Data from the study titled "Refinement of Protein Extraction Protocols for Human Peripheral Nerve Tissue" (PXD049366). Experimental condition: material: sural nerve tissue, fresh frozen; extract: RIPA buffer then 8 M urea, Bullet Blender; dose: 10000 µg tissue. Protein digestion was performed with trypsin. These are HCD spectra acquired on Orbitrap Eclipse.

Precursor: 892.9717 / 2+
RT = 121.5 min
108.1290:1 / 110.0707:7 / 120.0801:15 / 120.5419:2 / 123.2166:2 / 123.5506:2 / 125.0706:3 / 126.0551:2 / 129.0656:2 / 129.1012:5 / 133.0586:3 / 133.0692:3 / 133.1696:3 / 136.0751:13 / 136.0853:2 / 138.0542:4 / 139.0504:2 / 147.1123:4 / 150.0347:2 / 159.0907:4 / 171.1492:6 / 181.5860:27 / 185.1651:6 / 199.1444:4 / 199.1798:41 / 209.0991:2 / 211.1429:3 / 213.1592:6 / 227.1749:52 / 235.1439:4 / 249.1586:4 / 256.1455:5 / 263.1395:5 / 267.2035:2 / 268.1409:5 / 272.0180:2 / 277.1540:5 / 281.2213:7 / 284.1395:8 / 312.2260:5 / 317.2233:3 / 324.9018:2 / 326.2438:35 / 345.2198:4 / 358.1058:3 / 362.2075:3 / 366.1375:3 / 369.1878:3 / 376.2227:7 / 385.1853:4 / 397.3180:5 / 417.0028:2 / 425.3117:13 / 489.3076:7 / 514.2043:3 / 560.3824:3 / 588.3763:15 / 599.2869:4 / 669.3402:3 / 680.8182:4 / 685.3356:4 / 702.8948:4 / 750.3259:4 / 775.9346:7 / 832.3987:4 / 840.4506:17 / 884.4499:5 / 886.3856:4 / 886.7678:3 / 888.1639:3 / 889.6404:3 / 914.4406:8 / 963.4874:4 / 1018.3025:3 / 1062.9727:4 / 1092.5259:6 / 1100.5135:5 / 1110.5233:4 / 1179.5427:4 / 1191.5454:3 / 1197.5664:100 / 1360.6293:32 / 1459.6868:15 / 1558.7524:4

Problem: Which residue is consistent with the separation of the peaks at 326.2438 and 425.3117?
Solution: The gap is 99.0679, which matches valine (V), residue mass 99.0684.

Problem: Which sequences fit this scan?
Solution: LLVVYPWTQRFFES 99%

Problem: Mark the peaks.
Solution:
1197.5664	y9
227.1749	b2
199.1798	a2
326.2438	b3
1360.6293	y10
840.4506	b13++
120.0801	imm F
588.3763	b5
1459.6868	y11
425.3117	b4
136.0751	imm Y
914.4406	y7
284.1395	PW internal
775.9346	b12++
213.1592	LV internal
171.1492	VV-CO internal
185.1651	LV-CO internal
884.4499	precursor-NH3++
1100.5135	y8
263.1395	VY internal
256.1455	PW-CO internal
397.3180	a4
312.2260	LVV internal
599.2869	y9++
159.0907	imm W
199.1444	VV internal
685.3356	y5
680.8182	y10++
235.1439	VY-CO internal
385.1853	PWT internal
1558.7524	y12
560.3824	a5
362.2075	VVY internal

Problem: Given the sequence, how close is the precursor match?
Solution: Error -0.5 ppm vs. calculated m/z 892.9721.

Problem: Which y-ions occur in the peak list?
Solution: y5, y7, y8, y9, y10, y11 and y12.

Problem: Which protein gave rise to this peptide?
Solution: Hemoglobin subunit delta (HBD, P02042), residues 32 to 45 (shared; other genes: 3).